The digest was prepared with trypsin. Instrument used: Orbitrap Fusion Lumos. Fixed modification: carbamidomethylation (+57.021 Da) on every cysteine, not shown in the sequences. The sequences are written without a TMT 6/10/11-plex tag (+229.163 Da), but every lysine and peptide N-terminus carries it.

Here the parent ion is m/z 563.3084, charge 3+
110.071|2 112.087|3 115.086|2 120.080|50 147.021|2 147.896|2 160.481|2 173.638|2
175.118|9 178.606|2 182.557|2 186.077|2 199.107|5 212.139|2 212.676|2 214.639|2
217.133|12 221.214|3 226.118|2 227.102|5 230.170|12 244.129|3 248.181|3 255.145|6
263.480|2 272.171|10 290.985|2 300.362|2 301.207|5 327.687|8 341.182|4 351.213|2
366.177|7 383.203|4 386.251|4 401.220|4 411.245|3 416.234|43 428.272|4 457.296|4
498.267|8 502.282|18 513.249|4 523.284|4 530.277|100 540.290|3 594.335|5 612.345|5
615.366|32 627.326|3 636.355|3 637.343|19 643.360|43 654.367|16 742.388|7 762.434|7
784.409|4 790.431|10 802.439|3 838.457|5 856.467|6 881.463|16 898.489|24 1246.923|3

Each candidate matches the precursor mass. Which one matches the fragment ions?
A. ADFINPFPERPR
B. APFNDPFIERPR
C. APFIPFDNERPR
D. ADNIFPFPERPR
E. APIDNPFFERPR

Result: D, ADNIFPFPERPR. The number of matched b and y ions is 11 for A, 5 for B, 5 for C, 14 for D and 5 for E.

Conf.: very high
Annotated peaks:
- 112.087: immonium R-NH3
- 120.080: immonium F
- 175.118: y1
- 199.107: internal PE-CO
- 214.639: y3++
- 227.102: internal PE
- 230.170: intact tag
- 255.145: y2-NH3
- 272.171: y2
- 301.207: b1
- 327.687: y5++
- 383.203: internal PER
- 401.220: y6++
- 411.245: y3-NH3
- 416.234: b2
- 428.272: y3
- 502.282: a3
- 513.249: b3-NH3
- 523.284: y8++
- 530.277: b3
- 540.290: y4-NH3
- 615.366: a4
- 627.326: internal PFPER
- 636.355: y5-H2O
- 637.343: y5-NH3
- 643.360: b4
- 654.367: y5
- 762.434: a5
- 784.409: y6-NH3
- 790.431: b5
- 881.463: y7-NH3
- 898.489: y7